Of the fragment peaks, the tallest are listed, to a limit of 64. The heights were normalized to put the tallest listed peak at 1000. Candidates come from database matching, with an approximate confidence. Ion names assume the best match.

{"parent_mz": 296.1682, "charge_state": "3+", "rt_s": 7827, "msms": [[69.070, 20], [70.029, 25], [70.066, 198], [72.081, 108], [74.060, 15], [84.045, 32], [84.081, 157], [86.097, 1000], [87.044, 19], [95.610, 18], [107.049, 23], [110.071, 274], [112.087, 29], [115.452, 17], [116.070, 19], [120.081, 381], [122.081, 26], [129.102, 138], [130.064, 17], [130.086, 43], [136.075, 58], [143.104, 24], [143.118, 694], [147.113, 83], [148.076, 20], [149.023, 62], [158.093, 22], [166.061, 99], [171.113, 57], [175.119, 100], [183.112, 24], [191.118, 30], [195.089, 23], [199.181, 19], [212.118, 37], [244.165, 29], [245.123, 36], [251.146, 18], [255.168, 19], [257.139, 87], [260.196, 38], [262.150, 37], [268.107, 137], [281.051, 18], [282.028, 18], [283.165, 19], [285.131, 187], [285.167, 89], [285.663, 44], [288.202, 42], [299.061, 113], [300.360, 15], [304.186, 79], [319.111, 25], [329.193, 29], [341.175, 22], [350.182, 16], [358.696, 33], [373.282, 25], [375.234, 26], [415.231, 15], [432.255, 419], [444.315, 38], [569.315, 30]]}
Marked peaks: {"L/I immonium": 86.097, "H immonium": 110.071, "R-NH3 immonium": 112.087, "F immonium": 120.081, "a2": 143.118, "y1-NH3": 158.093, "b2": 171.113, "y1": 175.119, "int HG": 195.089, "y2-NH3": 245.123, "y2": 262.150, "y6-NH3 2+": 350.182, "y6 2+": 358.696, "y3": 375.234, "y4": 432.255, "y5": 569.315}
Leading candidate: GLFHGLSR
Estimated confidence: 99%
Theoretical neutral mass: 885.4821 Da | Precursor error: +0.8 ppm | Bond coverage: 6 of 7 | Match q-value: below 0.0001 | Protein match: Small ribosomal subunit protein uS5m (MRPS5, A0A5F4WAG7) | Residues: 396-403 | Species: Callithrix jacchus | Precursor neutral mass: 885.483 Da

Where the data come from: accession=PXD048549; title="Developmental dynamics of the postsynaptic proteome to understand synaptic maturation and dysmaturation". Organisms in this study: Callithrix jacchus and Mus musculus. Sample details: health: normal; time: adult; extract: postsynaptic density fraction. Protease used: trypsin. Fragmentation was carried out by HCD, with Q Exactive HF-X as the instrument.